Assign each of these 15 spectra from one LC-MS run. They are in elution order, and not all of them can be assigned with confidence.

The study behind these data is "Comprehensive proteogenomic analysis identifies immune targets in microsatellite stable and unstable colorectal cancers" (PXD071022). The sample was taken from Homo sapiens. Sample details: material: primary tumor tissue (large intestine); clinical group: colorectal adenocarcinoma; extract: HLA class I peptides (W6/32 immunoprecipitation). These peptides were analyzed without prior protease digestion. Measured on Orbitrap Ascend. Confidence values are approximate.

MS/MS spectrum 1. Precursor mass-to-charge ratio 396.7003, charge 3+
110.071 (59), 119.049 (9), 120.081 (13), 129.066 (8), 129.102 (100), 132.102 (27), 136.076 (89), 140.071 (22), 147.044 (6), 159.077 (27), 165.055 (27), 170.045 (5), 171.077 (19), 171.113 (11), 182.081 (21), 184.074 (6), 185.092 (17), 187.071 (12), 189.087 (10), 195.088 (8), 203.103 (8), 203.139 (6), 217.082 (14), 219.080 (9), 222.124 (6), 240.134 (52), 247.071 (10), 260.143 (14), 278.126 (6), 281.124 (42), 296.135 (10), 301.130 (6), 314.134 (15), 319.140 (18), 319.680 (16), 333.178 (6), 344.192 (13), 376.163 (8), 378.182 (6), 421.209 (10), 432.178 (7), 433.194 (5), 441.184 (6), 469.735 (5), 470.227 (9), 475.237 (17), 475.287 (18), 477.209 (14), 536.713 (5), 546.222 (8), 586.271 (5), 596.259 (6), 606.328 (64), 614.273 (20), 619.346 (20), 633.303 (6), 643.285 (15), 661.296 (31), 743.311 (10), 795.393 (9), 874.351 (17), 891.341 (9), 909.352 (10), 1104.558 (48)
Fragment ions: nothing assigned
Putative IDs: not identified
A peptide near this m/z would explain some peaks: PTDMEHTGHY [z=3] - y1 182.081, b3 314.134, y2 319.140, y3 376.163, y4 477.209, y5 614.273, y6 743.311, y7 874.351

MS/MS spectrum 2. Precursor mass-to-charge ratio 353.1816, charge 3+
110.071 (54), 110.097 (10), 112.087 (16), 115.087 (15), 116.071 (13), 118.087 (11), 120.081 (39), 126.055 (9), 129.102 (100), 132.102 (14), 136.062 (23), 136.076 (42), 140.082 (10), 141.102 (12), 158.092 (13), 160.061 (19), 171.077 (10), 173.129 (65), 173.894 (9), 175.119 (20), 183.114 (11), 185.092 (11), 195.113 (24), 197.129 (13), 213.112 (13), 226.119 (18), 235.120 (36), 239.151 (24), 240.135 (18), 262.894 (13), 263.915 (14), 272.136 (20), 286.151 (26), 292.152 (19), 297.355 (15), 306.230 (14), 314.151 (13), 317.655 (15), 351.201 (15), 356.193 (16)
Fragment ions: nothing assigned
Putative IDs: unidentified

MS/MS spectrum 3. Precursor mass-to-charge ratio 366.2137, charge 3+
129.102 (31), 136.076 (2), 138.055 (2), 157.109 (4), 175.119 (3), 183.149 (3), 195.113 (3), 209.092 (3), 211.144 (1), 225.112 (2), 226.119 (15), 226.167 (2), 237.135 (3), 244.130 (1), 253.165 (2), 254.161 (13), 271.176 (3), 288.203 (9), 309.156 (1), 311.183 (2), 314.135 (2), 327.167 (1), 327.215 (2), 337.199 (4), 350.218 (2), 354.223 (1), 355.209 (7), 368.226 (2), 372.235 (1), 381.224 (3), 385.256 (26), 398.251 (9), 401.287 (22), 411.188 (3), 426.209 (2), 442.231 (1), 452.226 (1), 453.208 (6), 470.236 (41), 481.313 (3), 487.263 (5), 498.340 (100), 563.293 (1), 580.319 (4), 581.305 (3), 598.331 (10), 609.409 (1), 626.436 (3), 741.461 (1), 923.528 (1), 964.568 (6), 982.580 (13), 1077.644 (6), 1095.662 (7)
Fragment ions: nothing assigned
Putative IDs: none found
A peptide near this m/z would explain some peaks: RPTDKPLRL [z=3] - b2 254.161, y2 288.203, b3 355.209, y3 401.287, b4 470.236, y4 498.340, b5 598.331, y5 626.436, y6 741.461, b8 964.568

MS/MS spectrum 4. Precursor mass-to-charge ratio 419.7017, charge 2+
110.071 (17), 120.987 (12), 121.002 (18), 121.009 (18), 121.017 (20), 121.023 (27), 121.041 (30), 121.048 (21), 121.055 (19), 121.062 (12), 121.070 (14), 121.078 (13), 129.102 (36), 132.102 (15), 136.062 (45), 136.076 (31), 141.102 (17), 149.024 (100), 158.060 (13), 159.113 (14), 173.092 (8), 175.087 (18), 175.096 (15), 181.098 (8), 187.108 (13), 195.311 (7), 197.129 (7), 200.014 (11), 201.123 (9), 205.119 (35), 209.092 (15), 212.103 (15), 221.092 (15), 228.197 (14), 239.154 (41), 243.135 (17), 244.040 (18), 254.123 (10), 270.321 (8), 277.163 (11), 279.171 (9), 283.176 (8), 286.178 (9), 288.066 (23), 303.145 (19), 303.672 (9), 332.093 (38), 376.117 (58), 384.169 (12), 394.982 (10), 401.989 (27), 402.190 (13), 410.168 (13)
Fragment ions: nothing assigned
Putative IDs: unknown

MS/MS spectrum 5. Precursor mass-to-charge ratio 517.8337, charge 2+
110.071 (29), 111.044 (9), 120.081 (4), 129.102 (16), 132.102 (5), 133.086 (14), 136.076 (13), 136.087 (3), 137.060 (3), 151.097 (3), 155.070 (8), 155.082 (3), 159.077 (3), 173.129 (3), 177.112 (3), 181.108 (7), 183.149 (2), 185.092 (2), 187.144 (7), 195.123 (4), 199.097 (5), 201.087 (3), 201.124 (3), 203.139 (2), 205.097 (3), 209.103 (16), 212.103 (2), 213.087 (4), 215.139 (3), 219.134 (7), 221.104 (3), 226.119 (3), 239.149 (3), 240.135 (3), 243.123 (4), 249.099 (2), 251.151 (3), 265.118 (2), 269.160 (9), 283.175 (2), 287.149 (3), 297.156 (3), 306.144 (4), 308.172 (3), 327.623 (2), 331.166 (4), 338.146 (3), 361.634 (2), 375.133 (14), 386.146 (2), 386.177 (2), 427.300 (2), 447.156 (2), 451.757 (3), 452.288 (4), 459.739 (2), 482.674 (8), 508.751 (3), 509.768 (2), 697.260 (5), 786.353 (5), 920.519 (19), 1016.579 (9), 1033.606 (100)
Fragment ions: nothing assigned
Putative IDs: no confident match

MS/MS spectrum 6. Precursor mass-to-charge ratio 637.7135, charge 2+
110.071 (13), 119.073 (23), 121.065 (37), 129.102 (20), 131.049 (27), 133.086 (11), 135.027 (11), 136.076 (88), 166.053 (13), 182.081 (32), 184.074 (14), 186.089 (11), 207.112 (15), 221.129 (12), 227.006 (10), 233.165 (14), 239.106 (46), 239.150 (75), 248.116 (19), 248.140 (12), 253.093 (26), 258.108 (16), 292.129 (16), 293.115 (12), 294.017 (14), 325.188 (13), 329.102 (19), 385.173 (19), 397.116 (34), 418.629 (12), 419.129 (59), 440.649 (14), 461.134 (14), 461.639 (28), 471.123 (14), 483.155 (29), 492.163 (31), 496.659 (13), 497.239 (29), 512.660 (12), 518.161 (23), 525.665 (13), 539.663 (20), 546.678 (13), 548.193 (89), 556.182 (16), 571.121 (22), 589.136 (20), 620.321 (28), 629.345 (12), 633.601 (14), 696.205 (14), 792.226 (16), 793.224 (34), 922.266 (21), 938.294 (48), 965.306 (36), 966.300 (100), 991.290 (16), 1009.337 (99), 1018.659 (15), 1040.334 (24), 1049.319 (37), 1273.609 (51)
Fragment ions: nothing assigned
Putative IDs: no reliable match

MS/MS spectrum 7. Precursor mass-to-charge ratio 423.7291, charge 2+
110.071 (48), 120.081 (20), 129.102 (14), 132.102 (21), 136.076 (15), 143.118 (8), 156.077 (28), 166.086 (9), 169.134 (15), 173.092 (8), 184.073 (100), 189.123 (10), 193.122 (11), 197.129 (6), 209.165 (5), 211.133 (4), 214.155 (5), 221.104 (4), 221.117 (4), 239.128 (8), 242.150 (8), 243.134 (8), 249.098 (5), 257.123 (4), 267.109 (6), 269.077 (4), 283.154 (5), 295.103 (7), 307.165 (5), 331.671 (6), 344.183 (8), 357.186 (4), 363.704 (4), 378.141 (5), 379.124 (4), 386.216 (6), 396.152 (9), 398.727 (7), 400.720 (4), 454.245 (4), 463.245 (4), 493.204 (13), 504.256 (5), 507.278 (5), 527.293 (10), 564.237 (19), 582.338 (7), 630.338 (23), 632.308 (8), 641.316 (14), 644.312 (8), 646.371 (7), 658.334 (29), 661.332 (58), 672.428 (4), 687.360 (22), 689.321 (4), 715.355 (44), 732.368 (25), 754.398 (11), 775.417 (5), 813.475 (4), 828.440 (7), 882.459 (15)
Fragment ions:
132.102 → y1 +L
189.123 → y2 +G
646.371 → y6
775.417 → y7 +E
357.186 → b3 +AER
527.293 → b5 +LG
658.334 → b6 +M
715.355 → b7 +G
173.092 → a2
630.338 → a6
687.360 → a7
Putative IDs:
  AERLGMGL (probable, 90%)
Precursor error: +0.9 ppm | Cleavages seen: 6 of 7 | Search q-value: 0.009

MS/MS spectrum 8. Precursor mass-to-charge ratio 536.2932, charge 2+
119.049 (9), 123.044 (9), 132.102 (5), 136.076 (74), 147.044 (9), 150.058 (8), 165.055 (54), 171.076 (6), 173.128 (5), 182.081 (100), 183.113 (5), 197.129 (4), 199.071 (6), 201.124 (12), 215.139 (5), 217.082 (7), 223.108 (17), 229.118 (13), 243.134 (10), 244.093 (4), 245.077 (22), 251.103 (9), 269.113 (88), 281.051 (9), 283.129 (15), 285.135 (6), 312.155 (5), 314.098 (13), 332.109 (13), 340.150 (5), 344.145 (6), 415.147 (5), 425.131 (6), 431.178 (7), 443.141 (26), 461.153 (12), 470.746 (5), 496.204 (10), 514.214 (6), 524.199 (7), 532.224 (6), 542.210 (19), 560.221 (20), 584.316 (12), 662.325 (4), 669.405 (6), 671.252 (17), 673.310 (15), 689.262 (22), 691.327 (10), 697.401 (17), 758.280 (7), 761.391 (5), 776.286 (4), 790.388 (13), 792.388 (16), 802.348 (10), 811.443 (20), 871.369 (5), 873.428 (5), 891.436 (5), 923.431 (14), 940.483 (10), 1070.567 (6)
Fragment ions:
132.102 → y1 +L
584.316 → b6
697.401 → b7 +I
811.443 → b8 +N
940.483 → b9 +E
470.746 → b9^2
243.134 → y2-H2O
669.405 → a7
Putative IDs:
  REALGGINEL (likely, 75%)
Probable second peptide in the scan: ESDEVELSY [z=2] - y1 182.081, b2 217.082, y2 269.113, b3 332.109, b4 461.153, b5 560.221, b6 689.262, b7 802.348

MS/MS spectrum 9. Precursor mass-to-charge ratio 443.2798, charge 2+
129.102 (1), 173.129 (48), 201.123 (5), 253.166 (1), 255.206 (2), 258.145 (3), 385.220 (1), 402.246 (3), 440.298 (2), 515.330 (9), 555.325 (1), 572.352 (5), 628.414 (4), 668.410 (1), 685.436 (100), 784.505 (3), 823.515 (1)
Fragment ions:
402.246 → y3 +RNL
515.330 → y4 +I
628.414 → y5 +L
685.436 → y6 +G
784.505 → y7 +V
201.123 → b2 +TV
258.145 → b3 +G
385.220 → y3-NH3
668.410 → y6-NH3
173.129 → a2
440.298 → internal GLIR
Putative IDs:
  TVGLIRNL (probable, 95%)
Precursor error: +0.8 ppm | Cleavages seen: 5 of 7 | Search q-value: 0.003

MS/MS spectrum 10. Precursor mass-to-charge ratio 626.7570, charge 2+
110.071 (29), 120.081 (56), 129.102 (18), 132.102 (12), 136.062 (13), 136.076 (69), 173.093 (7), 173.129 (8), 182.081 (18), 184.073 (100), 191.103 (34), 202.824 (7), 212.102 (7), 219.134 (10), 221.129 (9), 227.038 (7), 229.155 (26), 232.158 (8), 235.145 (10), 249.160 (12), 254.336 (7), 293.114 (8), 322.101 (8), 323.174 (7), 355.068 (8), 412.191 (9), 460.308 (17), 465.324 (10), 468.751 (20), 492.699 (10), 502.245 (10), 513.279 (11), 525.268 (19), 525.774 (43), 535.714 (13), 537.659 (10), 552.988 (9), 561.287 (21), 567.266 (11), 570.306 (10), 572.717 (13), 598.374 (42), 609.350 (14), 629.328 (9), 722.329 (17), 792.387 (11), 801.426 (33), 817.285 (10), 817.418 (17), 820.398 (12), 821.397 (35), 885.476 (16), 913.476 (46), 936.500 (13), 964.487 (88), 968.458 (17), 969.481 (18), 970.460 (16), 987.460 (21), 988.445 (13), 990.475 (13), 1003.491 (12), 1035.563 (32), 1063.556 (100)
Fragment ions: nothing assigned
Putative IDs: no peptide assigned

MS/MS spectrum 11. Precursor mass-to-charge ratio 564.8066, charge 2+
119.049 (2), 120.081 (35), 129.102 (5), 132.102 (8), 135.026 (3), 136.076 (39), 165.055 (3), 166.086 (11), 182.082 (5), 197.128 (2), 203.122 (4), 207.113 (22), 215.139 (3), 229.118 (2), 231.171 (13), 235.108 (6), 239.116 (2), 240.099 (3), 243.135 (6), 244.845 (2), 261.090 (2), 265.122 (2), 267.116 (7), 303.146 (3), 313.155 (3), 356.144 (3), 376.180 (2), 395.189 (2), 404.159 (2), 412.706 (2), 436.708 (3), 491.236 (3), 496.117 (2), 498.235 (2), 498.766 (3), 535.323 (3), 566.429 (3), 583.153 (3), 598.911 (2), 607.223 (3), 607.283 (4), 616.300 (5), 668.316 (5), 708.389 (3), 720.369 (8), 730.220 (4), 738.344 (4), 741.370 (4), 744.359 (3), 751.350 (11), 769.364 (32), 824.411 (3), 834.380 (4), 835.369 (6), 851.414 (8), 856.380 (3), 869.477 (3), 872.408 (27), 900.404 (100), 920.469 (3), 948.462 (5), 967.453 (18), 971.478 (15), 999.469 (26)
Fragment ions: nothing assigned
Putative IDs: unassigned

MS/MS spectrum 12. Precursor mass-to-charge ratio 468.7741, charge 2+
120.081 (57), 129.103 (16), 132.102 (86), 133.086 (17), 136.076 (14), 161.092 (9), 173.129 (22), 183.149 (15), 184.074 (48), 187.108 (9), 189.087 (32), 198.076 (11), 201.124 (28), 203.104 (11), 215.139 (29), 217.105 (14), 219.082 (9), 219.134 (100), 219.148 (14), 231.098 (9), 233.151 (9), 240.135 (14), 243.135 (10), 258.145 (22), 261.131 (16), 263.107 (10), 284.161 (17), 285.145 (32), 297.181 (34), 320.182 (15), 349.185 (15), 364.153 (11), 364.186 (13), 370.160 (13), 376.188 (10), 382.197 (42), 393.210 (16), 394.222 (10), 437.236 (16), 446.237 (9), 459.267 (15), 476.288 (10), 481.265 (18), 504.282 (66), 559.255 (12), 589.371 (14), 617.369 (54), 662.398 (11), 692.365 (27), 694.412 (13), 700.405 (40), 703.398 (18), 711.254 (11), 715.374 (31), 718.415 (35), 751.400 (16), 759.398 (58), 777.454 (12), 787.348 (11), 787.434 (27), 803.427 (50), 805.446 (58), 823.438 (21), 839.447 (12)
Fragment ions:
132.102 → y1 +L
219.134 → y2 +S
320.182 → y3 +T
258.145 → b2 +KE
504.282 → b4 +FV
617.369 → b5 +I
718.415 → b6 +T
805.446 → b7 +S
201.124 → y2-H2O
240.135 → b2-H2O
700.405 → b6-H2O
787.434 → b7-H2O
394.222 → b7-H2O^2
476.288 → a4
589.371 → a5
777.454 → a7
161.092 → internal TS-CO
189.087 → internal TS
215.139 → internal IT
376.188 → internal EFV
120.081 → immonium F
Putative IDs:
  KEFVITSL (probable, 90%)
Precursor error: +0.9 ppm | Cleavages seen: 5 of 7 | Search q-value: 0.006

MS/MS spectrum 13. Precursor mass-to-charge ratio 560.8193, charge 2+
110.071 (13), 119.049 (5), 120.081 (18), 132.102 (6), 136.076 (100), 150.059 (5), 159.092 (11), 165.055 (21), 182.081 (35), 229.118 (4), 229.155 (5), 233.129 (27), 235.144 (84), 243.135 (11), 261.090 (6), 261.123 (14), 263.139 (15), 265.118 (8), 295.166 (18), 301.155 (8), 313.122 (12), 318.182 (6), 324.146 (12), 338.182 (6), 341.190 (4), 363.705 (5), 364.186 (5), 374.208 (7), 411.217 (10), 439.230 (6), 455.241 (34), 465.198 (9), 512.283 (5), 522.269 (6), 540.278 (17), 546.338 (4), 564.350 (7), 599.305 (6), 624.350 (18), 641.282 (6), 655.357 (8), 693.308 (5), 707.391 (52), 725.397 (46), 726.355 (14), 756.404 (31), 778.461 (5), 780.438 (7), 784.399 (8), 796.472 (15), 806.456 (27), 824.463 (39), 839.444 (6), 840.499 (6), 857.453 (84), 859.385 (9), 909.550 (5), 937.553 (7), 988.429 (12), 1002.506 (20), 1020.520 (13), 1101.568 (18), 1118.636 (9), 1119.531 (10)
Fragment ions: nothing assigned
Putative IDs: unidentified
A peptide near this m/z would explain some peaks: VYTTTVHWL [z=2] - y1 132.102, b2 263.139, y2 318.182, b3 364.186, y3 455.241, y5 655.357, y6 756.404, y7 857.453, y8 1020.520

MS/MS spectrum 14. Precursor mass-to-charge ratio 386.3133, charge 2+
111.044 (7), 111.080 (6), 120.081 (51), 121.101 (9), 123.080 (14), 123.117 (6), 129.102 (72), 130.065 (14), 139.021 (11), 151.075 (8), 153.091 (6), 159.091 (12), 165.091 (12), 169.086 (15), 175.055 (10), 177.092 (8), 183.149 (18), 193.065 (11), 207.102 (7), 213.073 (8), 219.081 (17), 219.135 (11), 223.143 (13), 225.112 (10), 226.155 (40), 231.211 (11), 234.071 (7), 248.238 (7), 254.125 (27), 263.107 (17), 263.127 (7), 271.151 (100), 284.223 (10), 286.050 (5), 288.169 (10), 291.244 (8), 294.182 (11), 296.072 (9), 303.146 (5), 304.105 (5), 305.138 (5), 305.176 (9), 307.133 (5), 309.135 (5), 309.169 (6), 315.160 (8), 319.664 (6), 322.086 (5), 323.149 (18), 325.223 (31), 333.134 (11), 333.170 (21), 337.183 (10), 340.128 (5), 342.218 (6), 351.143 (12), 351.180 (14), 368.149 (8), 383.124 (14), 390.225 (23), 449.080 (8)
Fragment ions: nothing assigned
Putative IDs: unknown

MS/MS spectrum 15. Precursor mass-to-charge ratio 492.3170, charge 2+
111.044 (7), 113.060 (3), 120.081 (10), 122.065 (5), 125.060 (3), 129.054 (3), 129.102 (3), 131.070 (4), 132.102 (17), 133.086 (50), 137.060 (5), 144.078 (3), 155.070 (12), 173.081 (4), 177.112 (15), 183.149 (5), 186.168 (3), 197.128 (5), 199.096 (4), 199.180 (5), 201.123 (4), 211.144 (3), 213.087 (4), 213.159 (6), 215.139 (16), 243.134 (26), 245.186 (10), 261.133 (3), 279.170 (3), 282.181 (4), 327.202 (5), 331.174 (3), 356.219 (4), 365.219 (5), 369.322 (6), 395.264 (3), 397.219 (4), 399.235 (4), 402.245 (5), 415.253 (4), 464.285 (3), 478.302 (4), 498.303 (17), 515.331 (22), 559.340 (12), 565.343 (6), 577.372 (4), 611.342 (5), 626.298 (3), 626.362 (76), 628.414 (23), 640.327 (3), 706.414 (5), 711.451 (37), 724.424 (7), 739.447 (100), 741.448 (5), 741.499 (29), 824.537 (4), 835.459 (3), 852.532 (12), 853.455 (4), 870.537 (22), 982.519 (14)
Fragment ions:
132.102 → y1 +L
245.186 → y2 +L
628.414 → y5 +NRI
741.499 → y6 +I
870.537 → y7 +E
243.134 → b2 +IE
356.219 → b3 +I
626.362 → b5 +NR
739.447 → b6 +I
852.532 → b7 +L
215.139 → a2
711.451 → a6
824.537 → a7
Putative IDs:
  IEINRILL (likely, 75%)
  LEILINRL (unlikely, 20%)
Different peptides fit this precursor.